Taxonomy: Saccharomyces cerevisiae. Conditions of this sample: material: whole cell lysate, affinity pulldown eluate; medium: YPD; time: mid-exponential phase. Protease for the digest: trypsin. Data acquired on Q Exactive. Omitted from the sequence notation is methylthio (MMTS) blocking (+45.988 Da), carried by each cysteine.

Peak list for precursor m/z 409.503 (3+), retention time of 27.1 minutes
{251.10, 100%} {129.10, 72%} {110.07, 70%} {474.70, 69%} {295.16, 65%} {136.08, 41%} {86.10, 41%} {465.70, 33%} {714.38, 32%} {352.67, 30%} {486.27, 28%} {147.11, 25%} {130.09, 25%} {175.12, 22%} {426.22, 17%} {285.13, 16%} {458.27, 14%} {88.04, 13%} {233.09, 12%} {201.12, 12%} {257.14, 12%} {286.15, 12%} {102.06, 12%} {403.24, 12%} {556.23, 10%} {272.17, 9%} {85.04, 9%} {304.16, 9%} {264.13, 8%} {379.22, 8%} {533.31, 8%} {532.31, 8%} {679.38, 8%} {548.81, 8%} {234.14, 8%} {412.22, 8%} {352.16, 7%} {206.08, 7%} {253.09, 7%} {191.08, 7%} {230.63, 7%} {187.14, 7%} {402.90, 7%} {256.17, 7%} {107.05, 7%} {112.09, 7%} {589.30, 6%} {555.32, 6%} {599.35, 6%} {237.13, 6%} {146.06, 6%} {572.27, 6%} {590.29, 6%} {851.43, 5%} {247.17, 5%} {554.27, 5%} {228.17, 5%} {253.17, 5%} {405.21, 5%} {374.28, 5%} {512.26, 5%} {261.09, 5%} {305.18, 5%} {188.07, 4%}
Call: DYEDDERER - 0.99
Molecular formula: C48H71N15O23; Calculated mass: 1225.4847 Da; Explained intensity: 42%; Backbone bonds with an ion: 7 of 8; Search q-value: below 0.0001; Protein: Squalene epoxidase ERG1 (ERG1, P32476); Observed mass: 1225.487 Da
Annotated peaks:
  88.04 a1
  102.06 imm(E)
  112.09 imm(R-NH3)
  136.08 imm(Y)
  175.12 y1
  230.63 y3^2
  251.10 a2
  261.09 b2-H2O
  286.15 y2-H2O
  295.16 y4^2
  304.16 y2
  352.67 y5^2
  465.70 y7-H2O^2
  474.70 y7^2
  556.23 y8^2
  572.27 y4-NH3
  589.30 y4
Another precursor seems to contribute: LRSEIDHVKK (3+), giving y1 147.11, y3 374.28, b4 486.27, b5 599.35, b6 714.38, b7 851.43